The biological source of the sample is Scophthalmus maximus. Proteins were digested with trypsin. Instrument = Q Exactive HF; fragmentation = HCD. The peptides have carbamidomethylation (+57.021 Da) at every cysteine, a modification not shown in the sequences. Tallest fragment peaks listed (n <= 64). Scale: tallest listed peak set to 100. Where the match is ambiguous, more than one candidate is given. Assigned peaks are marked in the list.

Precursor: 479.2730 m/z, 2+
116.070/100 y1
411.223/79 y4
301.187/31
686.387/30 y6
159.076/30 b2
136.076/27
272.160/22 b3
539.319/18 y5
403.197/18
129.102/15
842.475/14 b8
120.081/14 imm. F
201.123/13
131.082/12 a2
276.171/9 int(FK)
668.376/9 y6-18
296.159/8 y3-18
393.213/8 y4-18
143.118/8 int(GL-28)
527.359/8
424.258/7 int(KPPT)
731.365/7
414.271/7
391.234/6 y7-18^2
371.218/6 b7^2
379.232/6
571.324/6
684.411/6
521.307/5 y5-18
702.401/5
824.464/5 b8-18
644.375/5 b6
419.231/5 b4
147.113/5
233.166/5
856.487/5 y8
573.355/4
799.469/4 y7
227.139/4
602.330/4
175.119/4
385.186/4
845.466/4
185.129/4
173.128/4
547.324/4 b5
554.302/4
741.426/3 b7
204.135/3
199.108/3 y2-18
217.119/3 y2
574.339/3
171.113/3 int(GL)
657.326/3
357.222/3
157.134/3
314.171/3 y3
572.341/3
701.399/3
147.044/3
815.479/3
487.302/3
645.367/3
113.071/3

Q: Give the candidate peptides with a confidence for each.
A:
* TGLFKPPTP - firm, 99%

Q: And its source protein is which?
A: Family with sequence similarity 210 member B (fam210b, A0A8D3AK80), residues 298 to 306.

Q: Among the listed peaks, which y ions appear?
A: y1, y2, y3, y4, y5, y6, y7 and y8.